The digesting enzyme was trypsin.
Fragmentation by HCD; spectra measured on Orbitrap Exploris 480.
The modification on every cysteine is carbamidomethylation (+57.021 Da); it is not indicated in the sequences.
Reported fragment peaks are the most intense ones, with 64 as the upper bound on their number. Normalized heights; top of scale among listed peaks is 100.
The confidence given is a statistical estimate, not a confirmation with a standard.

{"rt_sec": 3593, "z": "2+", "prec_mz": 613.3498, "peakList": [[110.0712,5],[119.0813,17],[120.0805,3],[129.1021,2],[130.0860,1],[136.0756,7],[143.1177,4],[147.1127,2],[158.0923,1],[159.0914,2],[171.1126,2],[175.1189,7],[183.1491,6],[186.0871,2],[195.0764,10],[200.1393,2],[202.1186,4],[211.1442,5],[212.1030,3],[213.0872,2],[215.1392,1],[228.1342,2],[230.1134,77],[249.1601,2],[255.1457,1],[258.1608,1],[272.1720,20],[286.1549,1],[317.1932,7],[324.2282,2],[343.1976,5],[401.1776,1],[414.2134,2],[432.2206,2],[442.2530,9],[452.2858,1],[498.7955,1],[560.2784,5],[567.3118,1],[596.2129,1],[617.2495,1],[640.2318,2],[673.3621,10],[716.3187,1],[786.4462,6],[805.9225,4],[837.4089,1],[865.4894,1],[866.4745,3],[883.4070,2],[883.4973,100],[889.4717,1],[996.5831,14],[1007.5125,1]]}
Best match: TQIPLLQDAAR
Confidence: 99%
PTMs: none
Elemental formula: C53H92N16O17
Calculated monoisotopic mass: 1224.6826 Da
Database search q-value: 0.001
Neutral mass: 1224.685 Da
Stretches of unproven order: T1-Q2
Interpreted peaks: 175.12: y1, 317.19: y3, 432.22: y4, 560.28: y5, 673.36: y6, 786.45: y7, 883.50: y8, 442.25: y8²⁺, 996.58: y9, 498.80: y9²⁺, 230.11: b2, 343.20: b3, 158.09: y1-NH3, 414.21: y4-H2O, 865.49: y8-H2O, 866.47: y8-NH3, 212.10: b2-H2O, 213.09: b2-NH3, 202.12: a2, 183.15: internal IP-CO, 211.14: internal IP, 324.23: internal IPL, 452.29: internal QIPL, 567.31: internal PLLQD